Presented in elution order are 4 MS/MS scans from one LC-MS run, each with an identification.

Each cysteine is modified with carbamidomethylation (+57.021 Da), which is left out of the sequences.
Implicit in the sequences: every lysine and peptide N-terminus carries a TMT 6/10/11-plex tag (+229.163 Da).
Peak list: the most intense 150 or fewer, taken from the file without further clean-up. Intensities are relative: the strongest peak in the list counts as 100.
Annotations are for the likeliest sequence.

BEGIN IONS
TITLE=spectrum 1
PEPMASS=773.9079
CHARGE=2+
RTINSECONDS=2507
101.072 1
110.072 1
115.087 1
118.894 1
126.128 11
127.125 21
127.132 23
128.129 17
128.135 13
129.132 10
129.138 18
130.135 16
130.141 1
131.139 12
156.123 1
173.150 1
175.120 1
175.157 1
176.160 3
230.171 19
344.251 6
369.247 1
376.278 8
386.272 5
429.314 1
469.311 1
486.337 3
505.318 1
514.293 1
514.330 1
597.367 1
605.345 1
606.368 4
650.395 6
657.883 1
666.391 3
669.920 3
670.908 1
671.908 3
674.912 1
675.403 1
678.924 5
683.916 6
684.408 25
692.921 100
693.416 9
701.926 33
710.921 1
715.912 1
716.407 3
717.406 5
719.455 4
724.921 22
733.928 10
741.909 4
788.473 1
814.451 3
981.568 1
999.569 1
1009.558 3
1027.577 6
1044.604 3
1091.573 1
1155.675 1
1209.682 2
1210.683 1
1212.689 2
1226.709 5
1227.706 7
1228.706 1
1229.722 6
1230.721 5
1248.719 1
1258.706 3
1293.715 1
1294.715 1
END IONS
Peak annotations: imm(Q) = 101.072; tag reporter = 126.128; tag reporter = 127.125; tag reporter = 127.132; tag reporter = 128.129; tag reporter = 128.135; tag reporter = 129.132; tag reporter = 129.138; tag reporter = 130.135; tag reporter = 130.141; tag reporter = 131.139; whole tag = 230.171; y1 = 376.278; b1 = 386.272; a2 = 486.337; y2 = 505.318; b2 = 514.330; b3-CH4SO = 597.367; y3 = 606.368; y4 = 719.455; precursor-H3PO4^2 = 724.921; precursor-CH4SO^2 = 741.909; y5-H3PO4 = 788.473
Candidate sequences: {"RQM(+15.99)S(+79.97)LTEK": 0.90}
Elemental formula: C56[13C]8H114N15[15N]2O22PS
Bonds covered: 6 of 7
Neutral mass: 1545.801 Da
Stretches of unproven order: M3-S4

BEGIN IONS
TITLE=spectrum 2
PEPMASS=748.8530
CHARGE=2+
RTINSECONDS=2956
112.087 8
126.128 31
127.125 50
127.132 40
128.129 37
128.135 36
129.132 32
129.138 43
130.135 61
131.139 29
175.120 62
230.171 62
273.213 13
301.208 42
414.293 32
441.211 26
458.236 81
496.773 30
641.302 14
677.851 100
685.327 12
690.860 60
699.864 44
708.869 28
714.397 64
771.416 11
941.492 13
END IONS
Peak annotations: imm(R-NH3) = 112.087; tag reporter = 126.128; tag reporter = 127.125; tag reporter = 127.132; tag reporter = 128.129; tag reporter = 128.135; tag reporter = 129.132; tag reporter = 129.138; tag reporter = 130.135; tag reporter = 131.139; y1 = 175.120; whole tag = 230.171; a1 = 273.213; b1 = 301.208; b2 = 414.293; y4-NH3 = 441.211; y4 = 458.236; y7-H3PO4 = 685.327; precursor-H3PO4^2 = 699.864; b5 = 714.397; b6 = 771.416; b8-H3PO4 = 941.492
Candidate sequences: {"ALANDGTS(+79.97)PGER": 0.90, "ALANDGT(+79.97)SPGER": 0.05}
Same sequence; the site is what is uncertain.
Elemental formula: C55[13C]4H99N17[15N]O25P
Bonds covered: 6 of 11
Neutral mass: 1495.691 Da
Stretches of unproven order: A3-D5, T7-S8, P9-E11

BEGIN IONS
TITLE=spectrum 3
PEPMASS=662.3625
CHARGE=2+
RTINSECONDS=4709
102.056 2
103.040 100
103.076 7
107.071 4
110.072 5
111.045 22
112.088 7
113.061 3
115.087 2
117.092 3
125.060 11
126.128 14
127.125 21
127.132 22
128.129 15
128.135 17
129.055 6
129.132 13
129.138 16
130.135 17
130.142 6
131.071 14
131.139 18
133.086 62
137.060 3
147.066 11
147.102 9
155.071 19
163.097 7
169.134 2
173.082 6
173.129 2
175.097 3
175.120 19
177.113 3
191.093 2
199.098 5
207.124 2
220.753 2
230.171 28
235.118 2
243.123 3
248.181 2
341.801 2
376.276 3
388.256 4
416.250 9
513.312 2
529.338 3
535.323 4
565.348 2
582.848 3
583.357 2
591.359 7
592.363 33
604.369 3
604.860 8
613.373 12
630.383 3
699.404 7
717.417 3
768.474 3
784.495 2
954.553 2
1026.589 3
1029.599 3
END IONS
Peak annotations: imm(R-NH3) = 112.088; tag reporter = 126.128; tag reporter = 127.125; tag reporter = 127.132; tag reporter = 128.129; tag reporter = 128.135; tag reporter = 129.132; tag reporter = 129.138; tag reporter = 130.135; tag reporter = 130.142; tag reporter = 131.139; y1 = 175.120; whole tag = 230.171; a1 = 388.256; b1 = 416.250; b2 = 529.338; precursor-H3PO4^2 = 613.373; b3 = 630.383; b4-H3PO4 = 699.404
Candidate sequences: {"WLTS(+79.97)PVRR": 0.90}
Elemental formula: C54[13C]4H96N16[15N]O16P
Bonds covered: 4 of 7
Neutral mass: 1322.710 Da
Stretches of unproven order: S4-R7

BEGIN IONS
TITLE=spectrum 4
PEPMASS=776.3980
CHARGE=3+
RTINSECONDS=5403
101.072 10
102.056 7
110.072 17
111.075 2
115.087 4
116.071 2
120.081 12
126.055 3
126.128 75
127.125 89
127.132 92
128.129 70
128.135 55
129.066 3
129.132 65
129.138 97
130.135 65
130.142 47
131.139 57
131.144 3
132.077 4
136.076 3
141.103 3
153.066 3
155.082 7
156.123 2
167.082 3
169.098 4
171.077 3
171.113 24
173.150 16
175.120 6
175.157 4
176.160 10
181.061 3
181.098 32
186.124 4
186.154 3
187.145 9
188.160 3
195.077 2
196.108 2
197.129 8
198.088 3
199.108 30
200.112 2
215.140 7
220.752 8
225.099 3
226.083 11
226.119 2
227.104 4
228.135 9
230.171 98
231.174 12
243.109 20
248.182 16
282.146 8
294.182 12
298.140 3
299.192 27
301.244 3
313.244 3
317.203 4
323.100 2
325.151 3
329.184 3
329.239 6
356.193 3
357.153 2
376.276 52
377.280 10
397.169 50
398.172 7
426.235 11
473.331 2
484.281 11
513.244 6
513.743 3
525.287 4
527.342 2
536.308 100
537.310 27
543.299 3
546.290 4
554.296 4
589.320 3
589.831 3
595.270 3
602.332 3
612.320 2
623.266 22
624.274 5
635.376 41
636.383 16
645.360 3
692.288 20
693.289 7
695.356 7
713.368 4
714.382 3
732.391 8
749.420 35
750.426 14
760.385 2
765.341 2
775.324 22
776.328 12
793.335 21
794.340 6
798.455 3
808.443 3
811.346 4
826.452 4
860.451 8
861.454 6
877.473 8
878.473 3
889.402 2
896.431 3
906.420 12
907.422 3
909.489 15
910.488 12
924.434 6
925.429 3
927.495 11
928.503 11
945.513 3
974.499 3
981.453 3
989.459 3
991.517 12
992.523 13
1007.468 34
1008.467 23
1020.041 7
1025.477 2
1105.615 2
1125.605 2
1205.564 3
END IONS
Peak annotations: imm(Q) = 101.072; imm(E) = 102.056; tag reporter = 126.128; tag reporter = 127.125; tag reporter = 127.132; tag reporter = 128.129; tag reporter = 128.135; tag reporter = 129.132; tag reporter = 129.138; tag reporter = 130.135; tag reporter = 130.142; tag reporter = 131.139; tag reporter = 131.144; internal TP-CO = 171.113; internal TP-H2O = 181.098; internal TL-CO = 187.145; internal TL-H2O = 197.129; internal TP = 199.108; internal TP+i = 200.112; internal TL = 215.140; internal PE = 227.104; internal LN = 228.135; whole tag = 230.171; whole tag+i = 231.174; internal NQ = 243.109; internal TLN = 329.184; internal LNQ = 356.193; internal NQN = 357.153; y1 = 376.276; y1+i = 377.280; b1 = 397.169; b1+i = 398.172; internal PTLN = 426.235; b3-H3PO4 = 525.287; y2 = 536.308; y2+i = 537.310; internal PTLNQ = 554.296; a3 = 595.270; b4-H3PO4 = 612.320; b3 = 623.266; b3+i = 624.274; y3 = 635.376; y3+i = 636.383; b4-H2O = 692.288; b4-H2O+i = 693.289; b5-H3PO4 = 713.368; y4-NH3 = 732.391; y4 = 749.420; y4+i = 750.426; b5-H2O = 793.335; b5-H2O+i = 794.340; b5 = 811.346; b6-H3PO4 = 826.452; y5-NH3 = 860.451; y5-NH3+i = 861.454; y5 = 877.473; y5+i = 878.473; a6 = 896.431; b6-H2O = 906.420; b6-H2O+i = 907.422; b6 = 924.434; b6+i = 925.429; b7-H3PO4 = 927.495; b7-H3PO4+i = 928.503; y6-NH3 = 974.499; y6 = 991.517; y6+i = 992.523; b7-H2O = 1007.468; b7-H2O+i = 1008.467; b7 = 1025.477; b9-H3PO4 = 1125.605; b9-H2O = 1205.564
Candidate sequences: {"S(+79.97)PESTLTPTLNQNVCK": 0.99}
Elemental formula: C90[13C]8H166N23[15N]2O35PS
Bonds covered: 11 of 15
Neutral mass: 2326.172 Da
Stretches of unproven order: P2-E3, S4-T5, P8-L10

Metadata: The origin of the sample is Mus musculus. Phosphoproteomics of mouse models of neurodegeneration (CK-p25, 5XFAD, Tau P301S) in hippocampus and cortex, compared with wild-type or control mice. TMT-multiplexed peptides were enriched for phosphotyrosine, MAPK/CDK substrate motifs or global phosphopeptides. Sample details: method: TMT labelled, phosphopeptide enrichment, LC-MS/MS. The peptides come from proteins digested with trypsin. Peptides were fragmented with HCD.